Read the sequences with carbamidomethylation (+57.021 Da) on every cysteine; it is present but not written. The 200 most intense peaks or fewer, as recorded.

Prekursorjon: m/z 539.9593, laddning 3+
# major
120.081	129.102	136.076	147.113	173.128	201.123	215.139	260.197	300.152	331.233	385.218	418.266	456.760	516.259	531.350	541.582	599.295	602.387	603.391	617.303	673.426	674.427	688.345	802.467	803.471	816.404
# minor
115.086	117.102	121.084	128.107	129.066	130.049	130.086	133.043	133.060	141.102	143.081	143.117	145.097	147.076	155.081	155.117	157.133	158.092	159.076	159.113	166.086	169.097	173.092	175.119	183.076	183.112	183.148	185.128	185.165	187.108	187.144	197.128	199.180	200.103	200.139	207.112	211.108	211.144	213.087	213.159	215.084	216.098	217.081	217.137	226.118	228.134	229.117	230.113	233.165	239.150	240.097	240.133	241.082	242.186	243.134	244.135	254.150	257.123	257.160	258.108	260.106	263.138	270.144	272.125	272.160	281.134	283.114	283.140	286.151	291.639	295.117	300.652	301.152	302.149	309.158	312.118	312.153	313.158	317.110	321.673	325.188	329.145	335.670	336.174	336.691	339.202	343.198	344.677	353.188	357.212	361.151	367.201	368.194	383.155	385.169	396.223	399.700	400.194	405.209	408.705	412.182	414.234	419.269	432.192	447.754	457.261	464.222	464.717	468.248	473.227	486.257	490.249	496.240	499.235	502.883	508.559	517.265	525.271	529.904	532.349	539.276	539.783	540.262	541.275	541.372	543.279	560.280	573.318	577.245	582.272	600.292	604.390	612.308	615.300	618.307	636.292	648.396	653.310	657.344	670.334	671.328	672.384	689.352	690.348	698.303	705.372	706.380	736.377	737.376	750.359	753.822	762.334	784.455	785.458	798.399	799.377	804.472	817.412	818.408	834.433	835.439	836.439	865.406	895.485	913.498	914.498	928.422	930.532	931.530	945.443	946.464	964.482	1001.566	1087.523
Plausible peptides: {"KQQMTAQEAAISALK": "very strong"}
Modified residues: none | Elemental formula: C68H120N20O23S | Theoretical neutral mass: 1616.8556 Da | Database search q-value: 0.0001 | Protein's organism: Giardia intestinalis | Order not shown by the fragments: K1-Q2
What each peak is:
115.086	int AA-CO
120.081	b(2)-H2O++
129.102	y(1)-H2O+
130.086	y(1)-NH3+
143.081	int AA
145.097	int TA-CO
147.113	y(1)+
155.081	int TA-H2O
157.133	int AI-CO
159.076	int SA
173.092	int TA
185.128	int AI
200.103	int AQ
201.123	y(4)-NH3++
230.113	int QE-CO
239.150	b(2)-H2O+
240.097	int QE-H2O
240.133	b(2)-NH3+
242.186	y(2)-H2O+
254.150	int AIS-H2O
257.123	int QQ
257.160	b(2)+
258.108	int QE
260.106	int QM
260.197	y(2)+
272.125	int EAA
272.160	int AIS
283.140	int TAQ-H2O
300.152	b(5)-H2O++
300.652	b(5)-H2O++ 13C
301.152	int TAQ
309.158	b(5)++
329.145	int AQE
331.233	y(3)+
335.670	b(6)-H2O++
336.174	b(6)-H2O++ 13C
343.198	int AAIS
344.677	b(6)++
361.151	int QMT
368.194	b(3)-NH3+
385.218	b(3)+
399.700	b(7)-H2O++
400.194	b(7)-NH3++
408.705	b(7)++
418.266	y(4)+
419.269	y(4)+ 13C
432.192	int QMTA
456.760	y(9)-H2O++
457.261	y(9)-H2O++ 13C
464.222	b(8)-H2O++
464.717	b(8)-NH3++
473.227	b(8)++
499.235	b(4)-NH3+
516.259	b(4)+
517.265	b(4)+ 13C
531.350	y(5)+
532.349	y(5)+ 13C
599.295	b(5)-H2O+
602.387	y(6)+
603.391	y(6)+ 13C
604.390	y(6)+ 13C2
617.303	b(5)+
618.307	b(5)+ 13C
670.334	b(6)-H2O+
673.426	y(7)+
674.427	y(7)+ 13C
688.345	b(6)+
689.352	b(6)+ 13C
736.377	b(14)++
784.455	y(8)-H2O+
785.458	y(8)-H2O+ 13C
798.399	b(7)-H2O+
799.377	b(7)-NH3+
802.467	y(8)+
803.471	y(8)+ 13C
804.472	y(8)+ 13C2
816.404	b(7)+
817.412	b(7)+ 13C
818.408	b(7)+ 13C2
913.498	y(9)-NH3+
914.498	y(9)-NH3+ 13C
928.422	b(8)-NH3+
930.532	y(9)+
931.530	y(9)+ 13C
945.443	b(8)+
1001.566	y(10)+
1087.523	b(10)+

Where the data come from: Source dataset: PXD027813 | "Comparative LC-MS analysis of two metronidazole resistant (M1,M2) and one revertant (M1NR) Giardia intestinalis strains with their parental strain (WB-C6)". Biological source: Giardia lamblia ATCC 50803. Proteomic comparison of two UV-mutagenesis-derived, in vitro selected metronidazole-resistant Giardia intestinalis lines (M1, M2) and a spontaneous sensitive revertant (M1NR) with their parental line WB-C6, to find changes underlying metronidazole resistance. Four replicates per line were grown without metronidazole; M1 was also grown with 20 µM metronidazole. Experimental condition: material: trophozoite cells; medium: TYI-S-33; strain: WB-C6; genotype: parental, metronidazole sensitive. Proteins were cut into peptides with trypsin. Data were collected with HCD fragmentation on Q Exactive Plus.